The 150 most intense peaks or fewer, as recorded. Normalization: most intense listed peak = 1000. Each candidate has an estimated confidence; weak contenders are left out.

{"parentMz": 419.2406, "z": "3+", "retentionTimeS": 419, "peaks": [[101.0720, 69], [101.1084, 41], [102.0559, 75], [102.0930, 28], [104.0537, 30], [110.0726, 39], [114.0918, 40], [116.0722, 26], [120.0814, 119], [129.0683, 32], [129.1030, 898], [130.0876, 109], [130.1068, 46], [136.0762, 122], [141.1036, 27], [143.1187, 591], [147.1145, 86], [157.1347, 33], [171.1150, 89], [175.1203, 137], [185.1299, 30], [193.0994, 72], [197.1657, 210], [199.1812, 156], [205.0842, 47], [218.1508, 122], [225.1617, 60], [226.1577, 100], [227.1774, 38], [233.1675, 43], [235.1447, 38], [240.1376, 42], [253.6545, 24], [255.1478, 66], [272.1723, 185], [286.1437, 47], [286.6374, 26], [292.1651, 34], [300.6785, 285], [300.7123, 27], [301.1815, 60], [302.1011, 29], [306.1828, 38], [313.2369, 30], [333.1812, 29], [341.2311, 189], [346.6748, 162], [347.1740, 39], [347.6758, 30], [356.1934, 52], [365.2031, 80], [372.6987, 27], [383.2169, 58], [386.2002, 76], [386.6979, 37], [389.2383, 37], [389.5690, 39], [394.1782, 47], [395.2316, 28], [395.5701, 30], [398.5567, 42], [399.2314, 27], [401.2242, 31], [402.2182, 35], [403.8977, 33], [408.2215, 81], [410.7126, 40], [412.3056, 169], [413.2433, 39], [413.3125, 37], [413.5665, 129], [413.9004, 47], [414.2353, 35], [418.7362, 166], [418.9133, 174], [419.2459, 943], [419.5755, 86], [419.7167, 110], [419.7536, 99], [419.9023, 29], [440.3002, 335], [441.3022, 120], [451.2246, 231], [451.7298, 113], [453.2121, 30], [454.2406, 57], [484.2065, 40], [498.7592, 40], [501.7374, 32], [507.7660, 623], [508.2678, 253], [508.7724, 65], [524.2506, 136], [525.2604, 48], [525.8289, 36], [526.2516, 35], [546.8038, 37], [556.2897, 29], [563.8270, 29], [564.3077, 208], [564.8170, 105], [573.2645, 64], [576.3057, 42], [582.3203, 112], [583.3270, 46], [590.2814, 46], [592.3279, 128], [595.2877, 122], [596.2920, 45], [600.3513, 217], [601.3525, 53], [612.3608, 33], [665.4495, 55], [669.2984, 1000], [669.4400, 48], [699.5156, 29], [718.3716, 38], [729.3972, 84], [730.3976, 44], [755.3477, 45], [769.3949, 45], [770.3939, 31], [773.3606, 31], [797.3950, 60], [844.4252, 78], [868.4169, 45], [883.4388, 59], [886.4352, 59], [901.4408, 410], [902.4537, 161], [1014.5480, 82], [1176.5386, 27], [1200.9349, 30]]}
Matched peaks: {"147.1145": "y(1)", "218.1508": "y(2)", "600.3513": "y(5)", "300.6785": "y(5)++", "729.3972": "y(6)", "365.2031": "y(6)++", "844.4252": "y(7)", "901.4408": "y(8)", "451.2246": "y(8)++", "507.7660": "y(9)++", "564.3077": "y(10)++", "129.1030": "y(1)-H2O", "130.0876": "y(1)-NH3", "292.1651": "y(5)-NH3++", "356.1934": "y(6)-H2O++", "883.4388": "y(8)-H2O", "498.7592": "y(9)-H2O++", "225.1617": "b(2)-NH3", "101.1084": "a(1)", "413.2433": "prec-H2O+++", "413.5665": "prec-NH3+++", "286.1437": "internal LGD", "302.1011": "internal GDE", "454.2406": "internal PREA", "102.0559": "immonium E", "130.1068": "y(1)-H2O M+1", "301.1815": "y(5)++ M+1", "413.9004": "prec-NH3+++ M+1", "414.2353": "prec-NH3+++ M+2", "451.7298": "y(8)++ M+1", "508.2678": "y(9)++ M+1", "508.7724": "y(9)++ M+2", "601.3525": "y(5) M+1", "730.3976": "y(6) M+1"}
Suggested sequence: KILGDEPREAK - 0.99
Precursor mass error: +5.4 ppm
Intensity explained: 35%
Bond coverage: 8 of 10
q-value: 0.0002
Source protein: L-serine deaminase (DEACI_0847, A0A8S0WQN3)
Organism: Acididesulfobacillus acetoxydans
Order not fixed by the main ion series: P7-E9

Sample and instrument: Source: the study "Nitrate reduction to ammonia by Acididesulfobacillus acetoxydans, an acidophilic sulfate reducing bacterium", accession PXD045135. The specimen is from Acididesulfobacillus acetoxydans. Experimental condition: strain: DSM 29876; material: cells; medium: anoxic basal medium with glycerol and yeast extract; time: mid-exponential phase; treatment: sulfate as electron acceptor (20 mM sulfate). Peptides were produced with trypsin as the protease. Data were collected with HCD fragmentation on Orbitrap Exploris 480.